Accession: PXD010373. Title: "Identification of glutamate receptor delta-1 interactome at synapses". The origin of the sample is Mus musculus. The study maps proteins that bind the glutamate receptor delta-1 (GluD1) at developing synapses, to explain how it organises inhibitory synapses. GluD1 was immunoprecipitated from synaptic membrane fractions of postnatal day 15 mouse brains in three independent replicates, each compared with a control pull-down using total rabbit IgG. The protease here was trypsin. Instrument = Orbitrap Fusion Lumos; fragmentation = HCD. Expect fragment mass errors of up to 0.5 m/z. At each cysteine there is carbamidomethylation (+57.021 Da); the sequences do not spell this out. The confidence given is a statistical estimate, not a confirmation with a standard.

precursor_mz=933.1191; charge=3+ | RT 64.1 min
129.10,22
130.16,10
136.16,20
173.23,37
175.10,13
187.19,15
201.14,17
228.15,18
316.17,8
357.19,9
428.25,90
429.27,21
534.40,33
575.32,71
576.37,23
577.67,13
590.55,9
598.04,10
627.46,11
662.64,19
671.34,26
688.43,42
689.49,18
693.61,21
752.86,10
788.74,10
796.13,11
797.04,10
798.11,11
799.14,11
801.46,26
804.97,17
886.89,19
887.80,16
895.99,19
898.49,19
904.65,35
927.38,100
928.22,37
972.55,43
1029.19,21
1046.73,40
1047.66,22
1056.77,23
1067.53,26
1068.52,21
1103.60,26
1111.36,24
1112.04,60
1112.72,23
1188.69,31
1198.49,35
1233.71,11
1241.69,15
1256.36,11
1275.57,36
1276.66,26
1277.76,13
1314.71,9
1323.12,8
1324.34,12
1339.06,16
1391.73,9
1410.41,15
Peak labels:
y1 +R: 175.10
y4 +PGV: 428.25
y5 +F: 575.32
y6 +I: 688.43
y7 +L: 801.46
y9 +GN: 972.55
y11 +SE: 1188.69
y12 +S: 1275.57
b21++: 1112.04
y8-NH3: 898.49
b14-H2O++: 752.86
b17-H2O++: 904.65
b20-H2O++: 1046.73
y6-NH3 or b13-H2O++: 671.34
parent-H2O+++: 927.38
Y immonium: 136.16
y4 isotope: 429.27
y5 isotope: 576.37
y6 isotope: 689.49
y12 isotope: 1276.66
Ranked matches:
1. QPSRESTDGSINSYSSEGNLIFPGVR 0.90
Modifications: none | Theoretical neutral mass: 2796.3315 Da | Error: +1.4 ppm | Bonds covered: 8 of 25 | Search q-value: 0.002 | Species: Mus musculus | Precursor neutral mass: 2796.335 Da